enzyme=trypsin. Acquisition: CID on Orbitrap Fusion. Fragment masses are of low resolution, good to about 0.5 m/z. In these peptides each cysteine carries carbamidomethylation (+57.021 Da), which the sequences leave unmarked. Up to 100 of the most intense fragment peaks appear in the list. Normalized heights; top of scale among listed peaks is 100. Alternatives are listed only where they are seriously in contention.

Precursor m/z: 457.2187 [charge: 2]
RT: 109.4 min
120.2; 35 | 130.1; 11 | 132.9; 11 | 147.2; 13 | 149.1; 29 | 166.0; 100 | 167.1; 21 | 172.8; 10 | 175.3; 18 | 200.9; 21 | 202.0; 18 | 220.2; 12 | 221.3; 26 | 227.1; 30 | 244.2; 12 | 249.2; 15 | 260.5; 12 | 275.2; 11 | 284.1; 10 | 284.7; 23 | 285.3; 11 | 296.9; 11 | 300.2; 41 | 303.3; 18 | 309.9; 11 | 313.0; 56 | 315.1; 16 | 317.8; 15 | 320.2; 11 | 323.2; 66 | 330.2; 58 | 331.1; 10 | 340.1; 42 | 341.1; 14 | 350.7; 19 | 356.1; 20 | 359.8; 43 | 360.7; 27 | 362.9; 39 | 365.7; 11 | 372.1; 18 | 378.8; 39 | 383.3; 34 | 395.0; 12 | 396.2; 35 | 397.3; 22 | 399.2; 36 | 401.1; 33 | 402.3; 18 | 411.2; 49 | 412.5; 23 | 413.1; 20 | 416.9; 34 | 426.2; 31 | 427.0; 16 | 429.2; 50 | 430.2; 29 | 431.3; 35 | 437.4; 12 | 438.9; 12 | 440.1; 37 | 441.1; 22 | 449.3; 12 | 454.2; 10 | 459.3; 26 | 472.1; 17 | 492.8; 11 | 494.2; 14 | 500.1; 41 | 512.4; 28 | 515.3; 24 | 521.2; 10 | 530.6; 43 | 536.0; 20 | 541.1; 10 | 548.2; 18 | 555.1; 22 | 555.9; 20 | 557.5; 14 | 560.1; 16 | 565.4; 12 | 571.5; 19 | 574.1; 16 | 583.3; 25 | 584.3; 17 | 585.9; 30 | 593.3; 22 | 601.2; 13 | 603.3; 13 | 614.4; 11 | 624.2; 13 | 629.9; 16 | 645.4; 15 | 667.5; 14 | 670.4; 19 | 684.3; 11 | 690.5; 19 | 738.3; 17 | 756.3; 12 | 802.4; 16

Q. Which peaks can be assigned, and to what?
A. 120.2 is immonium F | 166.0 is y1+ | 200.9 is b2+ | 313.0 is y2+ | 330.2 is b3+ | 429.2 is b4+ | 500.1 is b5+ | 601.2 is b6+

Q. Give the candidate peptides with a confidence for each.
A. AEEVATFF, confident, 98%

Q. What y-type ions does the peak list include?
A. y1 and y2.

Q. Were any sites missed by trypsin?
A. No missed sites.

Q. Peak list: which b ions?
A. b2, b3, b4, b5 and b6.